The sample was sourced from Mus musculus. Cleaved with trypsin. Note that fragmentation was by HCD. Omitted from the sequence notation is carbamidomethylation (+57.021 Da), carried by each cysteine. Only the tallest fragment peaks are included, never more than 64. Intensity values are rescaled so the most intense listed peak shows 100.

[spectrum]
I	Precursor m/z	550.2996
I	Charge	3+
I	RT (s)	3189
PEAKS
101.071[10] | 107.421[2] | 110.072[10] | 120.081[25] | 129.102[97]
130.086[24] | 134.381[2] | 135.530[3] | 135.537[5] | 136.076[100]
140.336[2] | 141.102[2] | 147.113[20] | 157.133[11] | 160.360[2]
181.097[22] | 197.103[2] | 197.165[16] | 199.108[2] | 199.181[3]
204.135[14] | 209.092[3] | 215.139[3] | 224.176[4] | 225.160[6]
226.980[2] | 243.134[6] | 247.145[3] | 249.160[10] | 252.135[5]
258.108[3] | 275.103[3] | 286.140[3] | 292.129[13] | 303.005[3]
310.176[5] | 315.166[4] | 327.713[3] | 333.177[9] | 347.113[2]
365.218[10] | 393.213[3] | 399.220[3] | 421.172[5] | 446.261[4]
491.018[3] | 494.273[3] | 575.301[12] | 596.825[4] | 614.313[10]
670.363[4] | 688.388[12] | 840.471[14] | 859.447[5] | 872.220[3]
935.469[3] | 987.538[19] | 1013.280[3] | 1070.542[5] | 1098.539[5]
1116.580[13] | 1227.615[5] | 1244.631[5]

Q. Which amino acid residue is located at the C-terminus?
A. Lysine, symbol K.

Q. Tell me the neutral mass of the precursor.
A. The value is 1647.877 Da, the product of (m/z − 1.00728) and 3.

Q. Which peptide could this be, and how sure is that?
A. KLYQEFGIRGFYK
Estimated confidence: 99%
Could also be: none close

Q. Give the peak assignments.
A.
- imm Q, 101.071
- imm F, 120.081
- y1-H2O, 129.102
- y1-NH3, 130.086
- imm Y, 136.076
- y1, 147.113
- b2-H2O, 224.176
- b2-NH3, 225.160
- int(QE), 258.108
- int(YQ), 292.129
- y2, 310.176
- int(YQE), 421.172
- y8++, 494.273
- b10++, 596.825
- y10-NH3++, 614.313
- y5, 670.363
- y7, 840.471
- y8, 987.538
- y9, 1116.580
- y10-NH3, 1227.615
- y10, 1244.631

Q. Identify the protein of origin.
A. Mitochondrial carnitine/acylcarnitine carrier protein (Slc25a20, Q9Z2Z6), residues 158 to 170.

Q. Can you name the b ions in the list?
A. b10.

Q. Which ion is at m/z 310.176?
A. The peak at m/z 310.176 belongs to y2, i.e. the last 2 residues (YK), charge 1+.